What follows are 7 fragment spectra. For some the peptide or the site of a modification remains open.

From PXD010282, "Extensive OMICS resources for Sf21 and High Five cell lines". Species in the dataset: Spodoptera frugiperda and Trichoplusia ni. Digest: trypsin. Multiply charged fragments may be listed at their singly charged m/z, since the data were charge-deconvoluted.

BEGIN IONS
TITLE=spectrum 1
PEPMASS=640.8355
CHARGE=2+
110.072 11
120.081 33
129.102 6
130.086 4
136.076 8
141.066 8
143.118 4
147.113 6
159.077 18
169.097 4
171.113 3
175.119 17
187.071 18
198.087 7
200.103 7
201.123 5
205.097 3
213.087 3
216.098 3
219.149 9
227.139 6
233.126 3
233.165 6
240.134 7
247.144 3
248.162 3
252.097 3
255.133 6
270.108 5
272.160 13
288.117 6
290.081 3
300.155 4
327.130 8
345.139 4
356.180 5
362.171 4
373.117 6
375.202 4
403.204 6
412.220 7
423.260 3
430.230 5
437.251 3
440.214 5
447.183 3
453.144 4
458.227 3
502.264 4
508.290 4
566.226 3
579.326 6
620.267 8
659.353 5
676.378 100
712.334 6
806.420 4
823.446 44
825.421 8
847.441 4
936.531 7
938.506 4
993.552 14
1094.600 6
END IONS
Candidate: GETGLFPAAYVR 99%
PTMs: none
Measured neutral mass: 1279.656 Da
Assignments: 175.12 -> y1 | 437.25 -> y3 | 508.29 -> y4 | 579.33 -> y5 | 676.38 -> y6 | 823.45 -> y7 | 936.53 -> y8 | 993.55 -> y9 | 1094.60 -> y10 | 187.07 -> b2 | 288.12 -> b3 | 345.14 -> b4 | 458.23 -> b5 | 659.35 -> y6-NH3 | 806.42 -> y7-NH3 | 270.11 -> b3-H2O | 327.13 -> b4-H2O | 440.21 -> b5-H2O | 159.08 -> a2 | 430.23 -> a5 | 143.12 -> internal GL-CO | 169.10 -> internal PA | 171.11 -> internal GL | 240.13 -> internal PAA | 272.16 -> internal TGL | 502.26 -> internal PAAYV | 120.08 -> immonium F | 136.08 -> immonium Y

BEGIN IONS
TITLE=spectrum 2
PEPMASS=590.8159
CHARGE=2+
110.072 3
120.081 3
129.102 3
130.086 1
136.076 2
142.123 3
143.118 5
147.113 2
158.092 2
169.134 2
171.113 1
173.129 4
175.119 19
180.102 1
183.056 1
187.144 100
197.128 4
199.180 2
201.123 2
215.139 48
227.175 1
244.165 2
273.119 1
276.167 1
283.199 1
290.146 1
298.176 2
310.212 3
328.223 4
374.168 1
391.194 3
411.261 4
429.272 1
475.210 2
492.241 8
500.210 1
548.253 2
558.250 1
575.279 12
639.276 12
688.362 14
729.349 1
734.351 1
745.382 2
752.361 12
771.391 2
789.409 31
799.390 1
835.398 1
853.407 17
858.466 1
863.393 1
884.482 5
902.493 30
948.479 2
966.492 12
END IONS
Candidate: TLLTIM[Oxidation]TTDR 99%
PTMs: oxidation on M6
Measured neutral mass: 1179.617 Da
Assignments: 175.12 -> y1 | 290.15 -> y2 | 391.19 -> y3 | 492.24 -> y4 | 639.28 -> y5 | 752.36 -> y6 | 853.41 -> y7 | 966.49 -> y8 | 215.14 -> b2 | 328.22 -> b3 | 429.27 -> b4 | 158.09 -> y1-NH3 | 273.12 -> y2-NH3 | 374.17 -> y3-NH3 | 475.21 -> y4-NH3 | 575.28 -> y5-CH4SO | 688.36 -> y6-CH4SO | 734.35 -> y6-H2O | 789.41 -> y7-CH4SO | 835.40 -> y7-H2O | 902.49 -> y8-CH4SO | 948.48 -> y8-H2O | 197.13 -> b2-H2O | 310.21 -> b3-H2O | 411.26 -> b4-H2O | 187.14 -> a2 | 199.18 -> internal LL-CO | 227.18 -> internal LL

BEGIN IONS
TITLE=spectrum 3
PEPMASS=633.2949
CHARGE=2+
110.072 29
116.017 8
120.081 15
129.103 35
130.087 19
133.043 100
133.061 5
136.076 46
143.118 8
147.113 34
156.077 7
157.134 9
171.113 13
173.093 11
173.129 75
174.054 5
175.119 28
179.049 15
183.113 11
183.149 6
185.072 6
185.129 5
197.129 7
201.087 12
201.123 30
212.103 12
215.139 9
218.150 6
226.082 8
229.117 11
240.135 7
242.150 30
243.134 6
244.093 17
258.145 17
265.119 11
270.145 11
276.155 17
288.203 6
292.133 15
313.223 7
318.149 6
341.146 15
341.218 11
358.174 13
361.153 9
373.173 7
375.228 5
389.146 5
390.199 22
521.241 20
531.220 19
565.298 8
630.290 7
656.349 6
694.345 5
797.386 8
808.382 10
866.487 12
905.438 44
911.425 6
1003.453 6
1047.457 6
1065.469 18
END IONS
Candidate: not identified
Measured neutral mass: 1264.575 Da

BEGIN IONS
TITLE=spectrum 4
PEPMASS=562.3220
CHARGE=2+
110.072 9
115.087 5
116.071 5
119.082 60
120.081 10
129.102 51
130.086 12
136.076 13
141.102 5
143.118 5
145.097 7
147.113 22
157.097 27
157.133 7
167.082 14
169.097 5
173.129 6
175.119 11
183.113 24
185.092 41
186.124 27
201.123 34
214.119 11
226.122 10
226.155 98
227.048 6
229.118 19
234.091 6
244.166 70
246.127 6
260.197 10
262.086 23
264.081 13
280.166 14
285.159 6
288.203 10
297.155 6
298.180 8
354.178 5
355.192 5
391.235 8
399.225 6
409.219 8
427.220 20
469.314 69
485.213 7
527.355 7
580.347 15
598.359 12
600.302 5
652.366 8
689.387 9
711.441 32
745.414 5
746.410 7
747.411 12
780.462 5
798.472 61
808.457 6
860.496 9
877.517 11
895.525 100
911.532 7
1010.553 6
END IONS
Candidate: VEPTPKVEPK 90%
PTMs: none
Measured neutral mass: 1122.629 Da
Assignments: 147.11 -> y1 | 244.17 -> y2 | 798.47 -> y7 | 895.53 -> y8 | 229.12 -> b2 | 427.22 -> b4 | 652.37 -> b6 | 129.10 -> y1-H2O | 130.09 -> y1-NH3 | 226.16 -> y2-H2O | 780.46 -> y7-H2O | 877.52 -> y8-H2O | 201.12 -> a2 | 298.18 -> a3 | 399.23 -> a4

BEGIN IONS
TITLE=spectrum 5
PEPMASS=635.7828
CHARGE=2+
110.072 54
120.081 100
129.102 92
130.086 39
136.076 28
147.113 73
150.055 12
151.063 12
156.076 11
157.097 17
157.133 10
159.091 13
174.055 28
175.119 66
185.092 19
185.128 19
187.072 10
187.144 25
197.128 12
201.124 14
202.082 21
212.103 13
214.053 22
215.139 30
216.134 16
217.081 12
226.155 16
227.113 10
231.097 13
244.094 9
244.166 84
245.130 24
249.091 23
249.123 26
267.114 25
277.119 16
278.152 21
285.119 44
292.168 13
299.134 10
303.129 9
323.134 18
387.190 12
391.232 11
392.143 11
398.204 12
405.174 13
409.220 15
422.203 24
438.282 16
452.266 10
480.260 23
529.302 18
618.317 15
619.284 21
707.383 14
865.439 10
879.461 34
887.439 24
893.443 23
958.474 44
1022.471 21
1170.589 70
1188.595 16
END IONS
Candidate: unidentified
Measured neutral mass: 1269.551 Da

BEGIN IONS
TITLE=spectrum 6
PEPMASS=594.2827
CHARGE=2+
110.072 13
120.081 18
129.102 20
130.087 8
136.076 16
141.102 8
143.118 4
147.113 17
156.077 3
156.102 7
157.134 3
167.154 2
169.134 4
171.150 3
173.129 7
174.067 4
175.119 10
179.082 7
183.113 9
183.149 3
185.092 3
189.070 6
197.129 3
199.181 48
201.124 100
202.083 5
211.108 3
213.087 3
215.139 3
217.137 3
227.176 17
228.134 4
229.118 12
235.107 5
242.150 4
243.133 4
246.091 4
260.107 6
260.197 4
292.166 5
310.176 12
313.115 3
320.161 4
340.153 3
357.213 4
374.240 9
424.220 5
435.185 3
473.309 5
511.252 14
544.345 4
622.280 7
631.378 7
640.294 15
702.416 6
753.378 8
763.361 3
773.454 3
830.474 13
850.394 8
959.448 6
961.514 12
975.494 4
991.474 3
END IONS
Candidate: KDSYTAPDYK 55%
Measured neutral mass: 1186.551 Da
Assignments: 147.11 -> y1 | 310.18 -> y2 | 763.36 -> b7 | 129.10 -> y1-H2O | 130.09 -> y1-NH3 | 292.17 -> y2-H2O | 136.08 -> immonium Y

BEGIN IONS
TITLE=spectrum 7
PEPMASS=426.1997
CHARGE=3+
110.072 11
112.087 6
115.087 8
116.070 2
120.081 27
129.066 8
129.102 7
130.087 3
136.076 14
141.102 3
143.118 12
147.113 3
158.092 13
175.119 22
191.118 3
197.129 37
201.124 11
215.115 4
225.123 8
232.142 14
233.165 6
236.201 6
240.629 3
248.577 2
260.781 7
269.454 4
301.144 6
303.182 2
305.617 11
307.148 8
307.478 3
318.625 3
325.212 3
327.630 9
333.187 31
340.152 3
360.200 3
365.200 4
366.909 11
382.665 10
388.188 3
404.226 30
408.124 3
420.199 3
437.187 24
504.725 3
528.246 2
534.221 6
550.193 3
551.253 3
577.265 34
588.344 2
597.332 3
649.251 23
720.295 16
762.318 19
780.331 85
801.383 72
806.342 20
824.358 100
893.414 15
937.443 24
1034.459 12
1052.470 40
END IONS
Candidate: unknown
Measured neutral mass: 1275.577 Da